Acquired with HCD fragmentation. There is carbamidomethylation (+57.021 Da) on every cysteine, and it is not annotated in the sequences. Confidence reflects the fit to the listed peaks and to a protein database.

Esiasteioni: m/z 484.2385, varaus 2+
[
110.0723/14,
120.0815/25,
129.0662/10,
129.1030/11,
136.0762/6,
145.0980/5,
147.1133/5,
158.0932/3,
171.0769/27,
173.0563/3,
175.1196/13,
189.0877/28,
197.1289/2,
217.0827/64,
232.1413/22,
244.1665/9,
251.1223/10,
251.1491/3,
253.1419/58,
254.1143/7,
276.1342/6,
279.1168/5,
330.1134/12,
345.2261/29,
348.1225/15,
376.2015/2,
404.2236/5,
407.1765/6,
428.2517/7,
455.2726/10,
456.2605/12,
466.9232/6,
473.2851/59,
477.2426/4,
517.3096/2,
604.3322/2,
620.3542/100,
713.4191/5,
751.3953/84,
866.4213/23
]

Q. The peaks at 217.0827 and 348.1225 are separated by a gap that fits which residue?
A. The gap is 131.0398, which matches methionine (M), residue mass 131.0405.

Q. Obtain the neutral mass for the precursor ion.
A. That works out to 966.462 Da: (m/z − 1.00728) × 2.

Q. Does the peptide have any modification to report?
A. None.

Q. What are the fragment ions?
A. 175.12 is y1 +R, 232.14 is y2 +G, 345.23 is y3 +I, 473.29 is y4 +Q, 620.35 is y5 +F, 751.40 is y6 +M, 376.20 is y6 2+, 866.42 is y7 +D, 217.08 is b2 +TD, 348.12 is b3 +M, 158.09 is y1-NH3, 455.27 is y4-H2O, 456.26 is y4-NH3, 330.11 is b3-H2O, 189.09 is a2, 251.12 is internal MF-CO, 276.13 is internal FQ, 279.12 is internal MF, 407.18 is internal MFQ, 120.08 is immonium F

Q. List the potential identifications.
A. TDMFQIGR (confidence 99%)